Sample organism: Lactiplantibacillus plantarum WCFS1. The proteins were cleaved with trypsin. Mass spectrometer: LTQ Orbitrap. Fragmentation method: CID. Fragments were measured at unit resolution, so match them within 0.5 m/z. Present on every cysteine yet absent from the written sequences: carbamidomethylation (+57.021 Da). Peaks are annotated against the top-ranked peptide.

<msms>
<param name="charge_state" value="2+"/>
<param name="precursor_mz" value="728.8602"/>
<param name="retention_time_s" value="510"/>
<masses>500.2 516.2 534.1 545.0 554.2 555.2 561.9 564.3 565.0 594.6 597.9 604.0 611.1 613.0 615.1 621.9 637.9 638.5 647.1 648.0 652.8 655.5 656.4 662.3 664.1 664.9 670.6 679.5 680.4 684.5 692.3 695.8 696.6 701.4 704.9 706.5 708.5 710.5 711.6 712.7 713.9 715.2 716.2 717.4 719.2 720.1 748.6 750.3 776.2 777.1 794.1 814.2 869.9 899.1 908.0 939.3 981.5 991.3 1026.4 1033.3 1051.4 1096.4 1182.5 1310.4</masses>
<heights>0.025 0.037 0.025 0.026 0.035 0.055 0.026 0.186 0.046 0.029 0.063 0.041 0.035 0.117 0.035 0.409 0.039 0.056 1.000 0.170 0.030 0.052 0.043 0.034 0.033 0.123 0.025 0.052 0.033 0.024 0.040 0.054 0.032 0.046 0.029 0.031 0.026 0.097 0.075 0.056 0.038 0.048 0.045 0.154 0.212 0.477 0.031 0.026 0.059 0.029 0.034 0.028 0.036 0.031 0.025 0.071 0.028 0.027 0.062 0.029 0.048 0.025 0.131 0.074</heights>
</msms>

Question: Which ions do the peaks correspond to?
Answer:
534.1 → y4
662.3 → y5 +K
939.3 → y7 +YN
1026.4 → y8 +S
564.3 → y9^2 +T
621.9 → y10^2 +D
1051.4 → b9
1182.5 → b10 +M
1310.4 → b11 +K
516.2 → y4-H2O
613.0 → y10-H2O^2
500.2 → b5-H2O
1033.3 → b9-H2O
720.1 → precursor-H2O^2

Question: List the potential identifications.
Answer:
1. VDDTSYNKQMKK, probability 0.99

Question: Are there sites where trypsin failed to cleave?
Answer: Yes; the enzyme missed 2, after K8 and K11.

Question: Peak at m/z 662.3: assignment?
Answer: The ion at m/z 662.3 is y5, corresponding to the last 5 residues (KQMKK), charge 1+.

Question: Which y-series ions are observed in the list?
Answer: y4, y5, y7, y8, y9 and y10.

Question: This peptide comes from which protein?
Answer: Lipoprotein, FMN-binding protein (lp_1070, F9UMN8), residues 105 to 116.